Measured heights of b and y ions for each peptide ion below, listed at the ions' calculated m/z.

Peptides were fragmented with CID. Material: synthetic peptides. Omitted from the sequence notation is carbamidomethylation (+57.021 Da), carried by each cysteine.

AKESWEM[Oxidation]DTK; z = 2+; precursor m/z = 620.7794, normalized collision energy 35
- [200.1394, 1300] (b2)
- [248.1605, 4099] (y2)
- [329.1819, 1200] (b3)
- [363.1874, 400] (y3)
- [416.2140, 400] (b4)
- [510.2228, 1400] (y4)
- [585.2608, 1200] (y9++)
- [602.2933, 1400] (b5)
- [639.2654, 1500] (y5)
- [731.3359, 900] (b6)
- [825.3447, 1801] (y6)
- [878.3713, 300] (b7)
- [912.3768, 5298] (y7)
- [993.3982, 10000] (b8)
- [1041.4193, 7700] (y8)
- [1094.4459, 900] (b9)

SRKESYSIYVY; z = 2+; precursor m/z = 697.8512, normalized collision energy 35
- [244.1404, 200] (b2)
- [281.1496, 900] (y2)
- [372.2354, 300] (b3)
- [376.1903, 300] (b6++)
- [419.7063, 200] (b7++)
- [444.2129, 700] (y3)
- [476.2484, 1300] (b8++)
- [501.2780, 1300] (b4)
- [557.7800, 4199] (b9++)
- [576.2846, 800] (y9++)
- [588.3100, 400] (b5)
- [607.3142, 10000] (b10++)
- [751.3734, 1700] (b6)
- [838.4053, 600] (b7)
- [951.4894, 4399] (b8)
- [1114.5527, 2400] (b9)
- [1213.6212, 200] (b10)

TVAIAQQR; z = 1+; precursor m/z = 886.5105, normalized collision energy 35
- [272.1605, 3621] (b3)
- [303.1775, 3276] (y2)
- [385.2445, 6035] (b4)
- [431.2361, 4656] (y3)
- [456.2816, 4312] (b5)
- [502.2732, 10000] (y4)
- [584.3402, 4827] (b6)
- [615.3573, 6206] (y5)
- [686.3944, 7241] (y6)
- [712.3988, 6553] (b7)
- [785.4628, 4482] (y7)

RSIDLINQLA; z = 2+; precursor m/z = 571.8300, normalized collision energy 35
- [203.1390, 300] (y2)
- [331.1976, 200] (y3)
- [349.7134, 200] (b6++)
- [357.2245, 300] (b3)
- [406.7349, 300] (b7++)
- [445.2405, 1600] (y4)
- [470.7642, 4399] (b8++)
- [472.2514, 300] (b4)
- [527.3062, 10000] (b9++)
- [558.3246, 400] (y5)
- [585.3355, 600] (b5)
- [671.4086, 200] (y6)
- [698.4196, 3201] (b6)
- [786.4356, 100] (y7)
- [812.4625, 600] (b7)
- [940.5211, 3101] (b8)

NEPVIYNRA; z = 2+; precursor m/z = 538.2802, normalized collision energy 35
- [244.0928, 2400] (b2)
- [341.1456, 200] (b3)
- [360.1990, 500] (y3)
- [416.7374, 8398] (y7++)
- [440.2140, 500] (b4)
- [481.2587, 200] (y8++)
- [493.7563, 800] (b8++)
- [523.2623, 1600] (y4)
- [553.2980, 900] (b5)
- [636.3464, 1899] (y5)
- [716.3614, 300] (b6)
- [735.4148, 400] (y6)
- [832.4676, 10000] (y7)

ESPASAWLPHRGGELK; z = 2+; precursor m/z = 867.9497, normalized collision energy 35
- [503.2824, 714] (y5)
- [543.2409, 143] (b6)
- [632.3515, 286] (y11++)
- [659.3835, 714] (y6)
- [675.8675, 714] (y12++)
- [711.3860, 1428] (y13++)
- [729.3203, 1571] (b7)
- [738.3549, 1571] (b14++)
- [759.9124, 4429] (y14++)
- [794.8970, 2285] (b15++)
- [796.4424, 571] (y7)
- [803.4285, 4143] (y15++)
- [842.4043, 1714] (b8)
- [893.4952, 10000] (y8)
- [1006.5792, 2428] (y9)
- [1076.5160, 428] (b10)
- [1192.6586, 2000] (y10)
- [1232.6171, 428] (b11)
- [1263.6957, 714] (y11)
- [1350.7277, 571] (y12)
- [1475.7026, 714] (b14)

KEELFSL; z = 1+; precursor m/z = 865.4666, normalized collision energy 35
- [258.1448, 700] (b2)
- [366.2024, 300] (y3)
- [387.1874, 1400] (b3)
- [500.2715, 1899] (b4)
- [608.3290, 500] (y5)
- [647.3399, 10000] (b5)
- [734.3719, 6001] (b6)
- [737.3716, 400] (y6)

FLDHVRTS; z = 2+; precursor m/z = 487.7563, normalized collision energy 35
- [207.0975, 400] (y2)
- [261.1598, 2200] (b2)
- [300.1666, 4299] (y5++)
- [357.6801, 9102] (y6++)
- [363.1987, 3201] (y3)
- [376.1867, 1300] (b3)
- [384.7112, 3101] (b6++)
- [414.2221, 3201] (y7++)
- [435.2350, 2900] (b7++)
- [462.2671, 4199] (y4)
- [513.2456, 1100] (b4)
- [599.3260, 5498] (y5)
- [612.3140, 2100] (b5)
- [714.3529, 10000] (y6)
- [768.4152, 700] (b6)
- [827.4370, 200] (y7)

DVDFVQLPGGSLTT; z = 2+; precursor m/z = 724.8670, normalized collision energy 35
- [221.1132, 323] (y2)
- [421.2293, 323] (y4)
- [535.2722, 161] (y6)
- [632.3250, 8709] (y7)
- [704.3250, 1935] (b6)
- [745.4091, 1612] (y8)
- [817.4091, 10000] (b7)
- [914.4618, 323] (b8)
- [971.4833, 645] (b9)
- [972.5360, 161] (y10)
- [1028.5048, 806] (b10)
- [1115.5367, 1129] (b11)
- [1228.6208, 2581] (b12)

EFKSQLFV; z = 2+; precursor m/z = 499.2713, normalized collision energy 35
- [265.1547, 10000] (y2)
- [378.2387, 1364] (y3)
- [440.7318, 6362] (b7++)
- [593.3293, 909] (y5)
- [721.4243, 1818] (y6)
- [733.3879, 2273] (b6)
- [880.4564, 1364] (b7)

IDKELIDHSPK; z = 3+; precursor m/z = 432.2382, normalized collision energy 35
- [147.1128, 306] (y1)
- [229.1183, 1531] (b2)
- [234.6319, 1938] (y4++)
- [243.6316, 102] (b4++)
- [244.1656, 816] (y2)
- [292.1454, 612] (y5++)
- [300.1736, 204] (b5++)
- [331.1976, 1021] (y3)
- [348.6874, 714] (y6++)
- [356.7156, 1428] (b6++)
- [357.2133, 510] (b3)
- [405.2294, 1327] (y7++)
- [414.2291, 1327] (b7++)
- [468.2565, 2245] (y4)
- [469.7507, 1531] (y8++)
- [482.7585, 612] (b8++)
- [486.2558, 1021] (b4)
- [526.2745, 1021] (b9++)
- [533.7982, 6528] (y9++)
- [574.8010, 1021] (b10++)
- [583.2834, 4897] (y5)
- [591.3117, 10000] (y10++)
- [599.3399, 2142] (b5)
- [696.3675, 714] (y6)
- [712.4240, 306] (b6)
- [809.4516, 510] (y7)
- [827.4509, 612] (b7)
- [938.4942, 714] (y8)